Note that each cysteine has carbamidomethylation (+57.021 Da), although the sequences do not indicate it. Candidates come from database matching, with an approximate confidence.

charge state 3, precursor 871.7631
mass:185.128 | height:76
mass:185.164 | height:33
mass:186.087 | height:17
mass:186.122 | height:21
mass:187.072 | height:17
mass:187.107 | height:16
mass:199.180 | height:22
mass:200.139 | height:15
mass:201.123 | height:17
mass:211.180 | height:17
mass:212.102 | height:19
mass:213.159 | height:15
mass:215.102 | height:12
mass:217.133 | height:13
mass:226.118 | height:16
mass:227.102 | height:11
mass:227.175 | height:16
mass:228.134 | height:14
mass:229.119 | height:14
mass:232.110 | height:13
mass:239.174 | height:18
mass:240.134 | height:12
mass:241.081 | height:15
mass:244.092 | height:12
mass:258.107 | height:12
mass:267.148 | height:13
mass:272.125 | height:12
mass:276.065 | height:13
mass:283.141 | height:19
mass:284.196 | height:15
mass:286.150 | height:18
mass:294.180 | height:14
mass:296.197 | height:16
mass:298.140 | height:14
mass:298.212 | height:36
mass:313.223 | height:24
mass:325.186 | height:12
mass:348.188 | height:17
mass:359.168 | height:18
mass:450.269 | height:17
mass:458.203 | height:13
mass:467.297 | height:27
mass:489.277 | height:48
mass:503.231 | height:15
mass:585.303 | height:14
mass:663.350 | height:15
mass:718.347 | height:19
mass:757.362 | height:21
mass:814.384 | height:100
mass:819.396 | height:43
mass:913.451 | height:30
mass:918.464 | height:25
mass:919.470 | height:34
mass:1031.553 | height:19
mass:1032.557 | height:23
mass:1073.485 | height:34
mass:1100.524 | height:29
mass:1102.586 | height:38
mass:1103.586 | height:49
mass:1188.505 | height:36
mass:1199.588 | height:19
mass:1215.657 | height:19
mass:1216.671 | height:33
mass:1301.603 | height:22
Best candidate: VKEETGGQGVDVILDCVGGSYFQR
P(correct): 90%
Next best: none
Calculated mass: 2612.2541 Da
Error: +5.1 ppm
Explained intensity: 22%
Annotation:
mz,ion
814.384,y7
1188.505,y10
1073.485,y9
913.451,y8
1100.524,b11
1301.603,y11
757.362,y6
1199.588,b12
286.150,y2-NH3
272.125,GVD internal

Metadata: Enzyme used for proteolysis: trypsin. Fragmented using HCD.